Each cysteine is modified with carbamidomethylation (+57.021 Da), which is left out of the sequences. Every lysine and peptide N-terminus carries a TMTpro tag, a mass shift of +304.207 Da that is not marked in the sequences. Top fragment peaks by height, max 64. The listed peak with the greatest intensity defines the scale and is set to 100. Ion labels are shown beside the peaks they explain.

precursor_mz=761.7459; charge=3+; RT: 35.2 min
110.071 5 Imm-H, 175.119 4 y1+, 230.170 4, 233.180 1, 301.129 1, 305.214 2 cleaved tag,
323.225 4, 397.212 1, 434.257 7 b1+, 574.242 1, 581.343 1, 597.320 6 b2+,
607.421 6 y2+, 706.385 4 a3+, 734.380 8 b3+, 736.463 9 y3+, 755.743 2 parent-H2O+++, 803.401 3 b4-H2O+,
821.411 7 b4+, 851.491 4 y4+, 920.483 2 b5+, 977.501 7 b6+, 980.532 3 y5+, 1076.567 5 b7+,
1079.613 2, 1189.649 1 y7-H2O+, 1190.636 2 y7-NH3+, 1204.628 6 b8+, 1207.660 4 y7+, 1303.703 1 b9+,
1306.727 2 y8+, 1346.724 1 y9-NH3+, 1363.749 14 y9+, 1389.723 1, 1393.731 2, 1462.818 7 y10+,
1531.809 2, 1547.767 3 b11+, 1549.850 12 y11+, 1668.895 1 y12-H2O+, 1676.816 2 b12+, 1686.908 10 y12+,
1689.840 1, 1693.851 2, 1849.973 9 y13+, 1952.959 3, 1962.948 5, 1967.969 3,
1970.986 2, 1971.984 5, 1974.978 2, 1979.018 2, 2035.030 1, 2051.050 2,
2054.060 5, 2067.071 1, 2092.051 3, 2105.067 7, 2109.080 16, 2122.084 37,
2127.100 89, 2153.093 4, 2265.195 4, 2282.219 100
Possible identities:
* EYHSVGVQVEDEKR [very strong]
Calculated monoisotopic mass: 2282.2152 Da
Precursor mass error: +0.3 ppm
Matched intensity: 33%
Protein's organism: Rattus norvegicus
Observed mass: 2282.216 Da

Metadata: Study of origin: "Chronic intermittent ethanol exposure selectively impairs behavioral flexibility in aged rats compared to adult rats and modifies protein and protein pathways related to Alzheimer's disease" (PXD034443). Material from Rattus norvegicus was analysed. The sample: material: hippocampus; time: young adult (8 weeks old at start); tmt mix: ethanol gavage and water gavage rats; fraction: 16. The sample was digested using trypsin. The peptides were measured on Q Exactive HF.